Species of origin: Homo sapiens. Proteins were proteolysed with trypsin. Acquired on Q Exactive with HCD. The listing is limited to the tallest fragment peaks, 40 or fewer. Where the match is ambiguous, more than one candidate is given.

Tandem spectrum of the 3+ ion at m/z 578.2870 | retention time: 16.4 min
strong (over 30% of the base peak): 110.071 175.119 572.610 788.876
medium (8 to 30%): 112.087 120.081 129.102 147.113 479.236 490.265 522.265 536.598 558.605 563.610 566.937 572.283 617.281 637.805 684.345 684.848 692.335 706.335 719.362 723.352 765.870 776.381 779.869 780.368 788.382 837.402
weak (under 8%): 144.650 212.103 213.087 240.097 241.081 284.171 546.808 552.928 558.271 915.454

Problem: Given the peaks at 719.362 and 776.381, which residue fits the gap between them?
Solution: The gap is 57.019, which matches glycine (G), residue mass 57.021.

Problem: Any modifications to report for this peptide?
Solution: No modification to report.

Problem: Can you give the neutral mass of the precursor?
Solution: The calculation (m/z − 1.00728) × 3 returns 1731.839 Da.

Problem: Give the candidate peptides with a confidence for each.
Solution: RMNTNPSRGPYHFR
Match confidence: high

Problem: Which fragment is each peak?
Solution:
110.071  imm(H)
112.087  imm(R-NH3)
120.081  imm(F)
175.119  y1
212.103  internal NP
479.236  b8^2
572.283  p-H2O^3
572.610  p-NH3^3
617.281  b5
637.805  b11^2
706.335  b12^2
719.362  y5
723.352  y12^2
776.381  y6
779.869  b13^2
780.368  b13^2 13C
788.876  y13^2
915.454  y7-NH3

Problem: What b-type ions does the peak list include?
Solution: b5, b8, b11, b12 and b13.

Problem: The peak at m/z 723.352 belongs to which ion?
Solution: The ion at m/z 723.352 is y12^2, corresponding to the last 12 residues (NTNPSRGPYHFR), charge 2+.

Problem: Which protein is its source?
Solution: Large ribosomal subunit protein uL13 (RPL13A, P40429), residues 61 to 74.